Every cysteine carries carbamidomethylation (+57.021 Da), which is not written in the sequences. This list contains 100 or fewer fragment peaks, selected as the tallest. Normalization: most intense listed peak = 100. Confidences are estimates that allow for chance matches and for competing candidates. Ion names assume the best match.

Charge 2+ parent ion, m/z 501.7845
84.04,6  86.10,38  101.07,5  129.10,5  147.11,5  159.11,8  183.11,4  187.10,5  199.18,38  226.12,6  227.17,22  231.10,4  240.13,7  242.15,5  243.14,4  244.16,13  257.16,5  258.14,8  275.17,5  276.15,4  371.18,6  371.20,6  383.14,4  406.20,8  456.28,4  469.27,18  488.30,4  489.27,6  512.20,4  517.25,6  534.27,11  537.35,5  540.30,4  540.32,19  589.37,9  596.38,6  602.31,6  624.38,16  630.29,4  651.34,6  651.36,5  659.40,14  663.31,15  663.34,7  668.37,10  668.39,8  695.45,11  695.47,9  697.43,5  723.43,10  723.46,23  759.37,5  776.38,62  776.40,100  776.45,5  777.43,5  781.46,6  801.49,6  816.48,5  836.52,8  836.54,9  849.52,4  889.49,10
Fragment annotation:
- 147.11: y1 +K
- 275.17: y2 +Q
- 534.27: y4 +QM
- 663.31: y5 +E
- 776.40: y6 +L
- 889.49: y7 +I
- 227.17: b2 +LI
- 257.16: y2-18
- 258.14: y2-17
- 517.25: y4-17
- 759.37: y6-17
- 199.18: a2
- 86.10: L/I immonium
- 101.07: Q immonium
Potential peptides: {"LILEQMQK": "99%"}
Modified residues: none
Chemical formula: C44H79N11O13S
Monoisotopic mass: 1001.5580 Da
Error: -3.5 ppm
Cleavages seen: 6 of 7
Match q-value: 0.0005
Protein: Stress-induced-phosphoprotein 1 (STIP1, P31948)
Order taken from the database: Q5-M6

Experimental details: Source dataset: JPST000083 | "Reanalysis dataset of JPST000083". Sample from Homo sapiens. Sample conditions: strain: 414C2 induced pluripotent stem cell line; material: cells. For digestion, trypsin was used. The spectra were recorded on TripleTOF 5600.